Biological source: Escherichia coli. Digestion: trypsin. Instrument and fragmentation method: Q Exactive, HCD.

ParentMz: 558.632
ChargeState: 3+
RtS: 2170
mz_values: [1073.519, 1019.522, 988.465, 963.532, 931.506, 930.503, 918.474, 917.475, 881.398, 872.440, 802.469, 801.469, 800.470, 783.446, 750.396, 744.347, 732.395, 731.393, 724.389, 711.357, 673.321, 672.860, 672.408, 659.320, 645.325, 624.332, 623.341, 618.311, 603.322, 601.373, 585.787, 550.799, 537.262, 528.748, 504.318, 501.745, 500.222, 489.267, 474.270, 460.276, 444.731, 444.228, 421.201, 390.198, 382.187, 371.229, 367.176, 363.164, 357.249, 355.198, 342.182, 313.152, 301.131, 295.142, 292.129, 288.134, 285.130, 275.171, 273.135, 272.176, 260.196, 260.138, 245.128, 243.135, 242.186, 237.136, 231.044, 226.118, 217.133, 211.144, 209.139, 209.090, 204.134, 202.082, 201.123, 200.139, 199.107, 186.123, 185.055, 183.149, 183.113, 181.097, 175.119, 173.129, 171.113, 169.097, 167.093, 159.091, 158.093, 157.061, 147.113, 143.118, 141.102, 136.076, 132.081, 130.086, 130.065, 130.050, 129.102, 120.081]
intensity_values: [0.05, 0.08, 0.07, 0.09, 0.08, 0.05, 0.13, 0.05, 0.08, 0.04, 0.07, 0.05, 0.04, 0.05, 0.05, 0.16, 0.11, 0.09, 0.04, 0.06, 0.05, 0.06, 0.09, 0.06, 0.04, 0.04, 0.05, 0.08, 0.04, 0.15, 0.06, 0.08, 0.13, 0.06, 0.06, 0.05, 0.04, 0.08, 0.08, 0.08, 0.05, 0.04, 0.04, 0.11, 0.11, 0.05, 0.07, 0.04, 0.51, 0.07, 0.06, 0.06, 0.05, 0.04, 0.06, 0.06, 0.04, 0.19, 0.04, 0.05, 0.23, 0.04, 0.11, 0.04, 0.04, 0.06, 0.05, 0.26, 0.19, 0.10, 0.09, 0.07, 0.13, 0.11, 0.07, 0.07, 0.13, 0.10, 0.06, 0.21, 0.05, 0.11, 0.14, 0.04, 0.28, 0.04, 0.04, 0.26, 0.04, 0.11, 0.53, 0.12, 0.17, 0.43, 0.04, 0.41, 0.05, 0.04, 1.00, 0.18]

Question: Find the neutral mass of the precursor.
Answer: 1672.874 Da, i.e. (m/z − 1.00728) × 3.

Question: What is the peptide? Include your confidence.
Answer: SNKPFHYQAPFPLK
Estimated probability: 0.99

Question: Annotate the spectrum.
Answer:
120.081 immonium F
129.102 y1-18
130.086 y1-17
136.076 immonium Y
147.113 y1
185.055 b2-17
202.082 b2
242.186 y2-18
260.196 y2
313.152 b3-17
342.182 int. PFP
357.249 y3
363.164 int. YQA
382.187 int. PFH
500.222 int. HYQA
501.745 b8^2
504.318 y4
528.748 b9-17^2
537.262 b9^2
550.799 y9^2
585.787 b10^2
601.373 y5
624.332 y10^2
659.320 b11^2
672.408 y6
672.860 y11^2
711.357 b6
744.347 int. PFHYQA
783.446 y7-17
800.470 y7
963.532 y8
1073.519 b9

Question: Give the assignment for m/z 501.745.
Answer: m/z 501.745 is identified as b8^2, representing the first 8 residues (SNKPFHYQ), charge 2+.

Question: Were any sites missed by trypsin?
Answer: It has none.